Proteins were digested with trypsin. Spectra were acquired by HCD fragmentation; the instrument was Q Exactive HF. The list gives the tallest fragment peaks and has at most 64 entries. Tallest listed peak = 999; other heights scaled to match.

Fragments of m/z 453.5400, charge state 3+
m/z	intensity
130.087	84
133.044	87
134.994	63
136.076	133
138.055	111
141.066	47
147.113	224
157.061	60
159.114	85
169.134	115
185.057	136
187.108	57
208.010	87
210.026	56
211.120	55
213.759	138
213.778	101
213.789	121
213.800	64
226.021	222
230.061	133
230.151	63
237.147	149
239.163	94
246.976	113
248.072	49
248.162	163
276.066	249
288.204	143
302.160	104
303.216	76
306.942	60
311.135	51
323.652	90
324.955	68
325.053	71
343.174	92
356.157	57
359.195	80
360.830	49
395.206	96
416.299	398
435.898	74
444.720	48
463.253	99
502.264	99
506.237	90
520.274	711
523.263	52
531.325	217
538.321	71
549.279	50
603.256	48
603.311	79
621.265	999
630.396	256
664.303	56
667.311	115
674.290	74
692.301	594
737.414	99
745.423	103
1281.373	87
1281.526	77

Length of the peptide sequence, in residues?
The peptide is 12 residues long.

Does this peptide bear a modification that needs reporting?
Yes, it is modified: oxidation on M7.

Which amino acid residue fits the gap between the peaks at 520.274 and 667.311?
Measured gap 147.037 versus residue mass 147.035: a match to methionine (M) with oxidation.

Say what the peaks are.
621.265	b5+
520.274	y5+
692.301	b6+
147.113	y1+
248.162	y2+
136.076	Y immonium
667.311	y6+
502.264	y5-H2O+
463.253	y4+
343.174	b3+
506.237	b4+
130.087	y1-NH3+
359.195	y3-NH3+
603.311	y6-CH4SO+
674.290	b6-H2O+
230.151	y2-H2O+
664.303	a6+
211.120	b2-NH3+
311.135	b5++
603.256	b5-H2O+

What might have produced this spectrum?
  ARDYDAM(+15.99)GSQTK | very high

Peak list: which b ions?
b3, b4, b5 and b6.

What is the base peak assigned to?
The identity of the m/z 621.265 peak is b5+: the first 5 residues (ARDYD), charge 1+.

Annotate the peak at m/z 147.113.
At m/z 147.113: y1+, corresponding to the last residue (K), charge 1+.